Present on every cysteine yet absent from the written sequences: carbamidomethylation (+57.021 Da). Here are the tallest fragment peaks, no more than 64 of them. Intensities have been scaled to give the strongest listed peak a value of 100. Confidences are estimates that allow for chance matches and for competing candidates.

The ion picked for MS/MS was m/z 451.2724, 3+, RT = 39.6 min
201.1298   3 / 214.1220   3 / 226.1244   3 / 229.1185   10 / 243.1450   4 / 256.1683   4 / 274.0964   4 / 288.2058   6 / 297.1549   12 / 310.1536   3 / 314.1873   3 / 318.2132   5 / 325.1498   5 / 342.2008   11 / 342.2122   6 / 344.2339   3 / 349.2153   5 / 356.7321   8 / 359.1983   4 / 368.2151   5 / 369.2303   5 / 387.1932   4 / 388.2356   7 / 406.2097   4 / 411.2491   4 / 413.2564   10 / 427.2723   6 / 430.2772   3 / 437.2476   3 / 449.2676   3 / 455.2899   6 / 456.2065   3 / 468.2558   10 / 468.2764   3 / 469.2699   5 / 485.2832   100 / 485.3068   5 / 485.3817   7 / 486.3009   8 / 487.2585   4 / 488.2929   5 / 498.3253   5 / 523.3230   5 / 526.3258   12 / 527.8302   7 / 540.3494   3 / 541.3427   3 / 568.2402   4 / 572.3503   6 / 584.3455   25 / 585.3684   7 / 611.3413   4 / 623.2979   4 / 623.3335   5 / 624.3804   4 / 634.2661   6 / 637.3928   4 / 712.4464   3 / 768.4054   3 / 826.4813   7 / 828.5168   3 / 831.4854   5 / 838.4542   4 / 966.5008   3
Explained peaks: 388.2356 y4 | 485.2832 y5 | 243.1450 y5++ | 584.3455 y6 | 712.4464 y7 | 356.7321 y7++ | 826.4813 y8 | 449.2676 y9++ | 229.1185 b2 | 342.2008 b3 | 455.2899 b4 | 526.3258 b5 | 468.2558 y5-NH3 | 623.3335 b6-NH3 | 498.3253 a5 | 342.2122 int(NKV)
First choice: DLLLANKVPAAAR
P(correct): 99%
Could also be: n/a
PTMs: none
Intensity explained: 50%
Bonds covered: 8 of 12
Observed mass: 1350.795 Da
Stretches of unproven order: D1-L2, A10-R13

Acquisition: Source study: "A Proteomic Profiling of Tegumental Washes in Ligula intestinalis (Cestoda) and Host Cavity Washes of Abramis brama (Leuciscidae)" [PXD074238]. Conditions of this sample: extract: PBS wash with protease inhibitors. Proteolysis was carried out with trypsin. Instrument: timsTOF Pro.